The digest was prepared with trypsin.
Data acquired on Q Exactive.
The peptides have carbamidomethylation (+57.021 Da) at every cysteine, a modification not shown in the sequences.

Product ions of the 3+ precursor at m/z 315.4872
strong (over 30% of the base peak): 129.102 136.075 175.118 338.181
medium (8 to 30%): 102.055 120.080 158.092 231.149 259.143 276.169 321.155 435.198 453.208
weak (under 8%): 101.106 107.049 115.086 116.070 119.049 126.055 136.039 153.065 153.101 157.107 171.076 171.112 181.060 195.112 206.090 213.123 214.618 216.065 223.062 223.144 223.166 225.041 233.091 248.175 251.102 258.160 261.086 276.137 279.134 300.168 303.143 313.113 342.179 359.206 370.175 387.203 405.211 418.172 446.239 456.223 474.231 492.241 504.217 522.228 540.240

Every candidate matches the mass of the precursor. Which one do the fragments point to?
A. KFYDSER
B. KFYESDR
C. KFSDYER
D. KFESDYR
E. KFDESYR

Best fit: D

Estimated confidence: 0.99
Matched peaks: y1 (175.118), y2 (338.181), y3 (453.208), y4 (540.240), b2 (276.169), b3 (405.211), b4 (492.241), y1-18 (157.107), y1-17 (158.092), y2-17 (321.155), y3-18 (435.198), y4-18 (522.228), b2-18 (258.160), b2-17 (259.143), b3-18 (387.203), b4-18 (474.231), a1 (101.106), a2 (248.175), imm(E) (102.055), imm(F) (120.080), imm(Y) (136.075)